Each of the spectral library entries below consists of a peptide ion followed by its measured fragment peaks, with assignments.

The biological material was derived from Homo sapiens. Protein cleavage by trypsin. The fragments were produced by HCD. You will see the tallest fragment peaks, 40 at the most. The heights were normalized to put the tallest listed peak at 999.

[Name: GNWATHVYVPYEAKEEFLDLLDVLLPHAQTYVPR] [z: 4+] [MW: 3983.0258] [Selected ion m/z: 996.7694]
> 1068.562 999 (y9+)
> 1028.496 325 (b9+)
> 534.786 229 (y9++)
> 1181.651 183 (y10+)
> 766.364 177 (b7+)
> 834.452 171 (y7+)
> 929.430 154 (b8+)
> 1182.603 142
> 235.119 133 (int. PH)
> 1297.127 114
> 129.103 110
> 159.092 107 (imm W)
> 1296.127 103 (b22++)
> 1184.632 99 (y20++)
> 1125.529 97
> 591.328 92 (y10++)
> 486.261 83 (y8++)
> 110.072 57 (imm H)
> 938.446 56
> 971.510 55 (y8+)
> 272.172 55 (y2+)
> 1011.472 51 (b17++)
> 1295.740 49 (y11+ isotope)
> 1475.239 46
> 3882.493 45
> 764.420 45
> 1294.730 43 (y11+)
> 750.698 43 (b19+++)
> 358.154 40 (b3+)
> 1346.160 40
> 635.354 39 (y5+)
> 993.260 39
> 993.523 39
> 1418.664 38
> 1120.118 38 (y19++)
> 1488.703 38 (b13+)
> 1402.229 37 (b24++)
> 1107.536 37 (b10-H2O+)
> 986.200 37 (y25+++)
> 926.026 36
$$$$
Confidence: near certain